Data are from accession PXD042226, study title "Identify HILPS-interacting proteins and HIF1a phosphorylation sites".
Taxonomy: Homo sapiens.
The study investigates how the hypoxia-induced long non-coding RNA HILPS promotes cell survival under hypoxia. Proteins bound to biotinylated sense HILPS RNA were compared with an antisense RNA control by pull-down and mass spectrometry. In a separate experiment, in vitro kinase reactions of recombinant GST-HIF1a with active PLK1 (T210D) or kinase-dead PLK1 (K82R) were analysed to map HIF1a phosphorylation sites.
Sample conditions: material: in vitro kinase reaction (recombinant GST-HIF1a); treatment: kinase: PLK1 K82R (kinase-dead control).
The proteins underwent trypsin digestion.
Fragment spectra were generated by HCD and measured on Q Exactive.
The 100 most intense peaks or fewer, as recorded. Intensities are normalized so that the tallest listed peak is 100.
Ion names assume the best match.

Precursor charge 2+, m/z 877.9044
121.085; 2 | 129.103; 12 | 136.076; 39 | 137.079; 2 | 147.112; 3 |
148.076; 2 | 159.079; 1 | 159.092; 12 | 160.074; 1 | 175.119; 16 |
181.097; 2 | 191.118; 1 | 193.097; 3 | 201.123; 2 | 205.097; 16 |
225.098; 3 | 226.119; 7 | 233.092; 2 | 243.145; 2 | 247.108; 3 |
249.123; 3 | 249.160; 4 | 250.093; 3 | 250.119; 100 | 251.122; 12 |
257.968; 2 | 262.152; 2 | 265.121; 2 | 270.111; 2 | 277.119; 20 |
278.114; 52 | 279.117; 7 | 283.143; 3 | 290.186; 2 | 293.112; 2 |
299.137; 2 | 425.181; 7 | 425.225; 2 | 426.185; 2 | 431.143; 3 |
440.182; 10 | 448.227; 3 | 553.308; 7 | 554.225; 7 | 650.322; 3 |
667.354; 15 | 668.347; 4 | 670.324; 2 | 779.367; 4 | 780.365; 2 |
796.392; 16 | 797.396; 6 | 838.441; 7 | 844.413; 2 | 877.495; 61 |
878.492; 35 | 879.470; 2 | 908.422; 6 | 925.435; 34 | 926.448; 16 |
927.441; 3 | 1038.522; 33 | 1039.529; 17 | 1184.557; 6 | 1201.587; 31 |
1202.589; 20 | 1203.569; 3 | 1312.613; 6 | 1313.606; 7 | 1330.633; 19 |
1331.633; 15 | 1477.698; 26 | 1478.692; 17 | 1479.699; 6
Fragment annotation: 136.08: Imm-Y | 137.08: Imm-Y 13C | 175.12: y1+ | 243.15: int. NK | 249.12: int. FE-CO | 250.12: a2+ | 251.12: a2+ 13C | 262.15: y2+ | 265.12: int. EY-CO | 277.12: int. FE | 278.11: b2+ | 279.12: b2+ 13C | 293.11: int. EY | 425.18: b3+ | 426.19: b3+ 13C | 440.18: int. YFE | 553.31: y4+ | 554.23: b4+ | 650.32: y5-NH3+ | 667.35: y5+ | 779.37: y6-NH3+ | 780.37: y6-NH3+ 13C | 796.39: y6+ | 797.40: y6+ 13C | 925.44: y7+ | 1038.52: y8+ | 1039.53: y8+ 13C | 1184.56: y9-NH3+ | 1201.59: y9+ | 1202.59: y9+ 13C | 1312.61: y10-H2O+ | 1313.61: y10-NH3+ | 1330.63: y10+ | 1331.63: y10+ 13C | 1477.70: y11+ | 1478.69: y11+ 13C | 1479.70: y11+ 13C2
First choice: (+57.02)-GYFEYIEENKYSR
Match confidence: likely
Other possibilities: none in contention